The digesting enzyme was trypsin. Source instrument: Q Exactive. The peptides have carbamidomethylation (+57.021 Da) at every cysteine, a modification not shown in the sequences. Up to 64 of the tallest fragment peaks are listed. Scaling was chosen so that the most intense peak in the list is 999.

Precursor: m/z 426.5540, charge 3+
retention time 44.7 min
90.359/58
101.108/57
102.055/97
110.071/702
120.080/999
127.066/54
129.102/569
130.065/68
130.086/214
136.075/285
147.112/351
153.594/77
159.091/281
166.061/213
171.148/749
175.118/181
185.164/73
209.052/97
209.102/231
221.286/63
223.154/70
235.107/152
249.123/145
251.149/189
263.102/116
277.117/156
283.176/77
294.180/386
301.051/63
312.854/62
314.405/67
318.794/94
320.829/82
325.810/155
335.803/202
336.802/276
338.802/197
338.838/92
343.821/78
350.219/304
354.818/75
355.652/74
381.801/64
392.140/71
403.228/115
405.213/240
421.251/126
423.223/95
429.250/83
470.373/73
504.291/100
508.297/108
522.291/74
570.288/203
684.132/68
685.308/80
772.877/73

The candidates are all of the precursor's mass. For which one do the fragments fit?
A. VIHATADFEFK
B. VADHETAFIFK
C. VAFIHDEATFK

Select A (VIHATADFEFK). How many b and y ions match? 7 for A, 2 for B and 2 for C.

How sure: confident, 99%
Assignments: imm. K 101.108, imm. E 102.055, imm. H 110.071, imm. F 120.080, y1-H2O 129.102, y1-NH3 130.086, y1 147.112, a2 185.164, y2 294.180, b3 350.219, y3-H2O 405.213, b4 421.251, y3 423.223, b5-H2O 504.291, b5 522.291, y4 570.288, y5 685.308